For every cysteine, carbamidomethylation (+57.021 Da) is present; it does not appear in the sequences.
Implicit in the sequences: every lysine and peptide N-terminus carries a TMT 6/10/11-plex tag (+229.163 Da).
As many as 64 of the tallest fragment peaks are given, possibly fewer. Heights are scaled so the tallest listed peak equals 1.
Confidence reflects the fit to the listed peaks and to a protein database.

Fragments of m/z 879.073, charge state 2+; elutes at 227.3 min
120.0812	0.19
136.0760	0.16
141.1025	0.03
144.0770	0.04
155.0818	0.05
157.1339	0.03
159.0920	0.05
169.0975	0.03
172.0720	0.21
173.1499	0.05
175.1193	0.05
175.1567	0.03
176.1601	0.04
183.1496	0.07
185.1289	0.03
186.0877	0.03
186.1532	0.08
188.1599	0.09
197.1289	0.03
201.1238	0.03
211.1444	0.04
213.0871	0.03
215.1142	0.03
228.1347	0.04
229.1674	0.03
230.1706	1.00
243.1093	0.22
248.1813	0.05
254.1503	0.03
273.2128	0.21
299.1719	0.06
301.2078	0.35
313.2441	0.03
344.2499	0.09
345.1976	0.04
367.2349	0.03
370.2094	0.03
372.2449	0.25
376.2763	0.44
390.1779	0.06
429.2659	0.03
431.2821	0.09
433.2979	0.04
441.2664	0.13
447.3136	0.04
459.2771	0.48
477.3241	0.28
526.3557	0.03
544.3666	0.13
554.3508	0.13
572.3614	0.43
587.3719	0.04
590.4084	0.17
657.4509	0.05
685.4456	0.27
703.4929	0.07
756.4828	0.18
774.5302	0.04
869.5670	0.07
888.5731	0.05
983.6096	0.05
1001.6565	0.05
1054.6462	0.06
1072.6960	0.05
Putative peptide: AASLIALNALLTK
Estimated confidence: 99%
PTMs: only the fixed ones
Molecular formula: C75[13C]8H147N17[15N]2O21
Theoretical neutral mass: 1756.1228 Da
Neutral mass: 1756.131 Da
Residues whose order the peaks leave open: none
Fragment annotation:
376.2763 y_1+
477.3241 y_2+
590.4084 y_3+
703.4929 y_4+
774.5302 y_5+
888.5731 y_6+
1001.6565 y_7+
1072.6960 y_8+
301.2078 b_1+
372.2449 b_2+
459.2771 b_3+
572.3614 b_4+
685.4456 b_5+
756.4828 b_6+
869.5670 b_7+
983.6096 b_8+
1054.6462 b_9+
441.2664 b_3-H2O+
554.3508 b_4-H2O+
273.2128 a_1+
344.2499 a_2+
431.2821 a_3+
544.3666 a_4+
657.4509 a_5+
157.1339 internal IA-CO
185.1289 internal IA
186.0877 internal NA
201.1238 internal SL
228.1347 internal LN
299.1719 internal ALN
370.2094 internal ALNA
230.1706 cleaved tag

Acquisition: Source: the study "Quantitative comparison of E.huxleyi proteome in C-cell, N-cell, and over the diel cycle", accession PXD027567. Origin (species): Emiliania huxleyi. Protein digestion was performed with trypsin. Mass spectrometer: Q Exactive HF. Fragmentation method: HCD.